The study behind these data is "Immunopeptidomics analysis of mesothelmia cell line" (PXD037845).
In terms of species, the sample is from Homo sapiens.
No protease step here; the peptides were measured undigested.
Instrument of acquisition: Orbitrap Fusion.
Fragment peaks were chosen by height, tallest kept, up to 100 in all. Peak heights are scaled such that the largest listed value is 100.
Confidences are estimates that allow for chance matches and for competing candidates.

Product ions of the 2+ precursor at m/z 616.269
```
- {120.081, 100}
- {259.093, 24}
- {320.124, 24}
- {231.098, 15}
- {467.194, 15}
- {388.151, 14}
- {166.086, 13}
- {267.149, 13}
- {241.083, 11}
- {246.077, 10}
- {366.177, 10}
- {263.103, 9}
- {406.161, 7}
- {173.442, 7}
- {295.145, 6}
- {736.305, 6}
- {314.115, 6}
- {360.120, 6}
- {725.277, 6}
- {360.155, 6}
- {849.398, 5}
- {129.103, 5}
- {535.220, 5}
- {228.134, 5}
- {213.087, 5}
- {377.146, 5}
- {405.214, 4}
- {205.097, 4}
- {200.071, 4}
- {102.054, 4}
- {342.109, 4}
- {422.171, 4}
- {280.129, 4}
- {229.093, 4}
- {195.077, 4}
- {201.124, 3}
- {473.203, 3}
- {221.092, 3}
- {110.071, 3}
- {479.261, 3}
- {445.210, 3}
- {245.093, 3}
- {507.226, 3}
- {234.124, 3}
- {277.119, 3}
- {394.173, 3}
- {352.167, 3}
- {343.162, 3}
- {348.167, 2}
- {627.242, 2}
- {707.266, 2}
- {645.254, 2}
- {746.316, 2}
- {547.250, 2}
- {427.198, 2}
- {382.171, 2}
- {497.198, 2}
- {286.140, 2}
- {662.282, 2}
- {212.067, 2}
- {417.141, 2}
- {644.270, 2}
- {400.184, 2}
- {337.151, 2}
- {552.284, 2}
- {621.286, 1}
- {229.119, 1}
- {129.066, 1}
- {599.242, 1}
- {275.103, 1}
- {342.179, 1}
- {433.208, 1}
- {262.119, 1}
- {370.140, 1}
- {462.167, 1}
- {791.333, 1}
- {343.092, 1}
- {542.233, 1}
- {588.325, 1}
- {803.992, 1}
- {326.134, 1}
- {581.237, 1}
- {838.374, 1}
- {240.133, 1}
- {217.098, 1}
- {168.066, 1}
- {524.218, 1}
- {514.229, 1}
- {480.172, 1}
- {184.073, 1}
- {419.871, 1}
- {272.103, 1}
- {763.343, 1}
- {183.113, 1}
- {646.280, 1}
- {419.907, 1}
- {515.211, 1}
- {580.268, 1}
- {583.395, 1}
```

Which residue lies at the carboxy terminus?
F, that is, phenylalanine.

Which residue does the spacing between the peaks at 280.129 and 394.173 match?
The match is asparagine (N): gap 114.044, residue mass 114.043.

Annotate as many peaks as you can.
y1 +F 166.086, y2 +N 280.129, y3 +N 394.173, b2 +EE 259.093, b3 +F 406.161, b6 +FGD 725.277, y2-H2O 262.119, y2-NH3 263.103, y3-NH3 377.146, y6-NH3 662.282, b2-H2O 241.083, b3-H2O 388.151, b4-H2O 535.220, b6-H2O 707.266, a1 102.054, a2 231.098, int(DL-CO) 201.124, int(FG) 205.097, int(LN) 228.134, int(NN) 229.093, int(DL) 229.119, int(FF-CO) 267.149, int(EF) 277.119, int(GDL) 286.140, int(FF) 295.145, int(FGD) 320.124, int(LNN) 342.179, int(DLN) 343.162, int(FFG) 352.167, int(GDLN) 400.184, int(FGDL) 433.208, int(FFGD) 467.194, immonium F 120.081

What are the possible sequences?
EEFFGDLNNF, 0.99

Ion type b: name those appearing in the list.
b2, b3 and b6.